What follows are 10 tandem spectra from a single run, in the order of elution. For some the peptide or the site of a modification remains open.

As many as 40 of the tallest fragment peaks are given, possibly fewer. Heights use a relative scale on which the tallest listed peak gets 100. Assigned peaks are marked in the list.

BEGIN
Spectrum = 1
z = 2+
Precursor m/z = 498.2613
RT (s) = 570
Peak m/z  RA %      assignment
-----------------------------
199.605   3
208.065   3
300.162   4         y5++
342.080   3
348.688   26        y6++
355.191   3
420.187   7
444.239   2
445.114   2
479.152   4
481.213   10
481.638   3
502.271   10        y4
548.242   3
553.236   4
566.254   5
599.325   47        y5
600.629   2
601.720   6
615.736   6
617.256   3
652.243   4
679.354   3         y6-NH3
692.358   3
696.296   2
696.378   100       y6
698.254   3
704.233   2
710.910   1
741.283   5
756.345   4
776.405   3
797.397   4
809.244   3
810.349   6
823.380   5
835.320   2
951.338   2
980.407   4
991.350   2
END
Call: EGIPPAQQR
Certainty: 85%
Chemical formula: C42H70N14O14; Calculated monoisotopic mass: 994.5196 Da; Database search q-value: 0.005; Protein: Ubiquitin-like domain-containing protein (PDIGIT_LOCUS8418, A0A9W4UJC6); Location: 34-42; Order taken from the database: E1-I3, A6-R9

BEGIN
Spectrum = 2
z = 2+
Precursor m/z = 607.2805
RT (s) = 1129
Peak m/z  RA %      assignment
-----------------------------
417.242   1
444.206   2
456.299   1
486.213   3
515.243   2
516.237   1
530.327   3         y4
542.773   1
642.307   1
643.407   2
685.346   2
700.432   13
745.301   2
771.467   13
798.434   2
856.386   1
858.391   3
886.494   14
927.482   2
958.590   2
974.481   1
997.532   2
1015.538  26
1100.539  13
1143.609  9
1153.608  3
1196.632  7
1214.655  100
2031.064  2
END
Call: HNMDADELLR
Certainty: 60%
Likely co-fragmented peptide: AKEDAGIIELR (2+, m/z 607.83): 444.21 -> b4 | 515.24 -> b5 | 700.43 -> y6 | 771.47 -> y7 | 798.43 -> b8 | 886.49 -> y8 | 927.48 -> b9 | 1015.54 -> y9

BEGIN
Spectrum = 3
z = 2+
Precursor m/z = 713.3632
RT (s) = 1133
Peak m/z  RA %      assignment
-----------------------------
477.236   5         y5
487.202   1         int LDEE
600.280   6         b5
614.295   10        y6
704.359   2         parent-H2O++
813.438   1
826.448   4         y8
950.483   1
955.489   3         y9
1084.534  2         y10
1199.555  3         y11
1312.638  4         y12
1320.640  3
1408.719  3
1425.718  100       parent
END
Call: ILDEELVHGGTSR
Certainty: 99%
Chemical formula: C60H100N18O22; Calculated monoisotopic mass: 1424.7260 Da; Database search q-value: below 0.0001; Protein: Ferric oxidoreductase domain-containing protein (PDIGIT_LOCUS15664, A0A9W4XZG1); Location: 643-655; Order taken from the database: L6-V7, G9-R13

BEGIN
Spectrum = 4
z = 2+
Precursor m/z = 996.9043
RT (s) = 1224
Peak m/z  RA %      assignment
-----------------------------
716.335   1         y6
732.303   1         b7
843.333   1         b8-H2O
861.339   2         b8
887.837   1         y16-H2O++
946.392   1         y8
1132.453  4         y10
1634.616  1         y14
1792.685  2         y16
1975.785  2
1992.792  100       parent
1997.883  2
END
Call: SLSAEDEEGEDDDEDLPK
Certainty: 90%
Chemical formula: C79H121N19O41; Calculated monoisotopic mass: 1991.7967 Da; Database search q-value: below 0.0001; Protein: Kinase (PDIGIT_LOCUS1936, A0A9W4XHN9); Location: 276-293; Order taken from the database: S1-L2, S3-A4, E5-E7, G9-E10, D13-K18

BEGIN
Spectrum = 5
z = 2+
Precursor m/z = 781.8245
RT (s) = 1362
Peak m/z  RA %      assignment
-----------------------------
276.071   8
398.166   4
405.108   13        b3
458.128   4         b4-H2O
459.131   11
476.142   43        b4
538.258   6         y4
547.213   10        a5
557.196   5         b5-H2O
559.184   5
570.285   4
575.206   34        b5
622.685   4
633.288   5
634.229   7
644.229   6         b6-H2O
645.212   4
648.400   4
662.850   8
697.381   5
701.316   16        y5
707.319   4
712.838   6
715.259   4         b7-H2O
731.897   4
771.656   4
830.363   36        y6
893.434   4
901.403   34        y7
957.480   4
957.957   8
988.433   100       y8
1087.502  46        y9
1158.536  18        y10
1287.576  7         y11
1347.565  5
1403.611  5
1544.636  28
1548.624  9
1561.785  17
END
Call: C[Carbamidomethyl]DEAVSAEYEFSR
Certainty: 99%
Chemical formula: C65H95N17O26S; Calculated monoisotopic mass: 1561.6355 Da; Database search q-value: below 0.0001; Protein: D-xylose 1-dehydrogenase (NADP(+), D-xylono-1,5-lactone-forming) (PDIGIT_LOCUS8710, A0A9W4UG89); Location: 238-250; Order taken from the database: C1-D2, E10-R13

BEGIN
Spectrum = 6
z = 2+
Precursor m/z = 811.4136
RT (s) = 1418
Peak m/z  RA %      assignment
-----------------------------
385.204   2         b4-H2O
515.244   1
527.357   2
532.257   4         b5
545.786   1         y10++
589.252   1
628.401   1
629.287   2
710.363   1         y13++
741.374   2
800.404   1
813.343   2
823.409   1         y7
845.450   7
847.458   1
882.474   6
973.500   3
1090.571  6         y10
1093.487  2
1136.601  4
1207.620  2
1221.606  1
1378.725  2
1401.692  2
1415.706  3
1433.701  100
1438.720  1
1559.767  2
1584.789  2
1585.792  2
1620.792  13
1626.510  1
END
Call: TTTVEPAVTYVEPSK
Certainty: 60%

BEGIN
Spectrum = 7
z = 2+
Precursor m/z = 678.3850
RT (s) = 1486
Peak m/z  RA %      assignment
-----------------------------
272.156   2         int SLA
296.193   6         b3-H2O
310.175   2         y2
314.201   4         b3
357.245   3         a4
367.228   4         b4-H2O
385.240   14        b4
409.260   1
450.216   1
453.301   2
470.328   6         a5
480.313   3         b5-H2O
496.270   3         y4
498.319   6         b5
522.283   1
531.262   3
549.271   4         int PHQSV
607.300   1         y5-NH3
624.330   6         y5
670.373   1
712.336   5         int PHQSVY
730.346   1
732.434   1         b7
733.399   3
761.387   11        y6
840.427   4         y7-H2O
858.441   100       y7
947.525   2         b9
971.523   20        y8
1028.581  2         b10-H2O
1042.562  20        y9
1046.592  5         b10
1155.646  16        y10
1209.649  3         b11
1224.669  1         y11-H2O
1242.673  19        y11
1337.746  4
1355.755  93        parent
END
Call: LSLALPHQSVYK
Certainty: 99%
Chemical formula: C63H102N16O17; Calculated monoisotopic mass: 1354.7609 Da; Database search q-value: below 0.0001; Protein: ATP synthase subunit delta, mitochondrial (PDIGIT_LOCUS7522, A0A9W4XVF5); Location: 81-92; Order taken from the database: none

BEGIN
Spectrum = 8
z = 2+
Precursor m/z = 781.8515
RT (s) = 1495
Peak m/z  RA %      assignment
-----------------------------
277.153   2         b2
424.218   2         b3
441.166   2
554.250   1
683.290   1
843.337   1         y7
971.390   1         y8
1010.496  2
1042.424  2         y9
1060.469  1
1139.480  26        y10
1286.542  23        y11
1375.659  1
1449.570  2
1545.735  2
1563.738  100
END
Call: IYFPAQDDEYSSK
Certainty: 90%
Chemical formula: C71H99N15O25; Calculated monoisotopic mass: 1561.6937 Da; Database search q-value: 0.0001; Protein: PCI domain-containing protein (PDIGIT_LOCUS8033, A0A9W4UEI1); Location: 326-338; Order taken from the database: I1-Y2, D7-K13

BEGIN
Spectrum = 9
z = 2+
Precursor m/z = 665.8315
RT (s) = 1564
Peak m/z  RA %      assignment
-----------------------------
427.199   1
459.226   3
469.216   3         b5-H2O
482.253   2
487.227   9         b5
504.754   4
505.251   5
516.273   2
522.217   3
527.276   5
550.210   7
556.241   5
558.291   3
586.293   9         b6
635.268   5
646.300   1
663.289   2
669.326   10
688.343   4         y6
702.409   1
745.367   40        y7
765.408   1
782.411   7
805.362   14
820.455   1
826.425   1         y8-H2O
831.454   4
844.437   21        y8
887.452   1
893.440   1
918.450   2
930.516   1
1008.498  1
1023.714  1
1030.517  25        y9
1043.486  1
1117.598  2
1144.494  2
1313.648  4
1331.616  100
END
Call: GSGVWVGPEDSIK
Certainty: 90%
Chemical formula: C59H91N15O20; Calculated monoisotopic mass: 1329.6565 Da; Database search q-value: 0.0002; Protein: D-xylose 1-dehydrogenase (NADP(+), D-xylono-1,5-lactone-forming) (PDIGIT_LOCUS8710, A0A9W4UG89); Location: 384-396; Order taken from the database: G1-V4, P8-K13

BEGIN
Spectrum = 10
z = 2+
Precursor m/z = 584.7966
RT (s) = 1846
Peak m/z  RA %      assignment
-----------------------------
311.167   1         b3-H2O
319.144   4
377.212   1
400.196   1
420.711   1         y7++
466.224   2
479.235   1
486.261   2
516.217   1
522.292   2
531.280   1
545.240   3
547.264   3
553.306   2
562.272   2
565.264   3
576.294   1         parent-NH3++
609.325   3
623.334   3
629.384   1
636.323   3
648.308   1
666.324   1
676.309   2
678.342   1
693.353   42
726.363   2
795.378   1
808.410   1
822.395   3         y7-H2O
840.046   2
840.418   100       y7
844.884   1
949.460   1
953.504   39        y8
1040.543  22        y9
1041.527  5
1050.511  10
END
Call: QSLSNYLSTR
Certainty: 75%

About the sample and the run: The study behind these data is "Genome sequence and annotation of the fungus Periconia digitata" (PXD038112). The sample is from Periconia digitata. Experimental condition: strain: Y3 (CNCM I-4278); material: mycelium. Digest: trypsin. MS/MS acquired on timsTOF Pro.